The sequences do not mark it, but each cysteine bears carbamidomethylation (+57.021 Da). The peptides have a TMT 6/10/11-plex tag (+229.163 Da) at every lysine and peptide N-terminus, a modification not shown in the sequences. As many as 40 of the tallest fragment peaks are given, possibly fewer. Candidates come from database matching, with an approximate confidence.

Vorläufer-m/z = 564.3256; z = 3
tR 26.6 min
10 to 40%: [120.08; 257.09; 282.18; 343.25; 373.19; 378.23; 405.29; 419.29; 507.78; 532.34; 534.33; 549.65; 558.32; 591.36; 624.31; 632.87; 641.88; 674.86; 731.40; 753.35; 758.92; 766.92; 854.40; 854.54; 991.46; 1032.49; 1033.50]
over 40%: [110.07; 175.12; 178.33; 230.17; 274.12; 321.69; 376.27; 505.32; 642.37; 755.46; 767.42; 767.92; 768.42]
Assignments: 175.12 [y1+ +R] | 624.31 [y5+] | 753.35 [y6+ +E] | 854.40 [y7+ +T] | 991.46 [y8+ +H] | 674.86 [y9++ +K] | 343.25 [b1+ +L] | 419.29 [b3++ +KH] | 534.33 [b5++ +TE] | 591.36 [b6++ +N] | 641.88 [b7++ +T] | 758.92 [b9++ +FS] | 632.87 [b7-H2O++] | 558.32 [p-H2O+++] | 110.07 [H immonium] | 120.08 [F immonium] | 230.17 [cleaved tag]
Top candidate: LKHTENTFSR
Posterior probability: 99%
Mass error: -1.1 ppm
Matched intensity: 34%
Backbone bonds with an ion: 8 of 9
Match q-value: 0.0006
Taxon: Homo sapiens
Measured neutral mass: 1689.955 Da
Order taken from the database: F8-S9

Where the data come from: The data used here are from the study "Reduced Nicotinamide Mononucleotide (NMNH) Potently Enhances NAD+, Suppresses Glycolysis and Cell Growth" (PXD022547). The specimen is from Homo sapiens. The proteins were cleaved with trypsin. Data were collected with HCD fragmentation on Orbitrap Fusion Lumos.